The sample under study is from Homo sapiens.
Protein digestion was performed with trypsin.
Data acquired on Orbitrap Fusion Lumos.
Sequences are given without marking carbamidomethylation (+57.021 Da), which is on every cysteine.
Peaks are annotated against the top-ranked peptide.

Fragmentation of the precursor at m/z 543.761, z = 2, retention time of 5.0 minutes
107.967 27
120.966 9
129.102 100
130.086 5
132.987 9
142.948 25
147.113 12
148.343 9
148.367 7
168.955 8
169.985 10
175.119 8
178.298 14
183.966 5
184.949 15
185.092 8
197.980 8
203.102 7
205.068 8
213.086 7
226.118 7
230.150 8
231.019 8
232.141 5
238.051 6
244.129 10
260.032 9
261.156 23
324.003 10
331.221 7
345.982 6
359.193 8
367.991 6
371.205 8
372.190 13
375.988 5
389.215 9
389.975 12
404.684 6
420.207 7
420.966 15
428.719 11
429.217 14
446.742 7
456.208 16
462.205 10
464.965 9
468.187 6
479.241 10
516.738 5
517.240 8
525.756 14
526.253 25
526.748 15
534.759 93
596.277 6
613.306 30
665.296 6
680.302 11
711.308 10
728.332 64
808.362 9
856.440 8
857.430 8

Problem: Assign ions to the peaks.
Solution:
- 129.102: y1-H2O+
- 130.086: y1-NH3+
- 147.113: y1+
- 203.102: a2+
- 213.086: b2-H2O+
- 230.150: TK internal
- 244.129: y2-NH3+
- 261.156: y2+
- 359.193: b3+
- 371.205: y3-H2O+
- 372.190: y3-NH3+
- 389.215: y3+
- 404.684: b7-H2O++
- 420.207: y7-NH3++
- 428.719: y7++
- 456.208: b4-H2O+
- 468.187: N(+0.98)SHQ internal
- 479.241: y8++
- 534.759: parent-H2O++
- 596.277: y5-NH3+
- 613.306: y5+
- 680.302: b6-H2O+
- 711.308: y6-NH3+
- 728.332: y6+
- 808.362: b7-H2O+

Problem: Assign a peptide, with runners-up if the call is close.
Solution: ETKN(+0.98)SHQNK - 99%

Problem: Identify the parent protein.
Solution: Semenogelin-2 (SEMG2, Q02383), residues 209 to 217 (other genes whose proteins hold it: 1).

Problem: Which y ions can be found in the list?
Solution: y1, y2, y3, y5, y6, y7 and y8.

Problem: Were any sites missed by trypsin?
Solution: 1: after K3.

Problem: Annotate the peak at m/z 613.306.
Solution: m/z 613.306 is assigned as y5+, that is, the last 5 residues (SHQNK), charge 1+.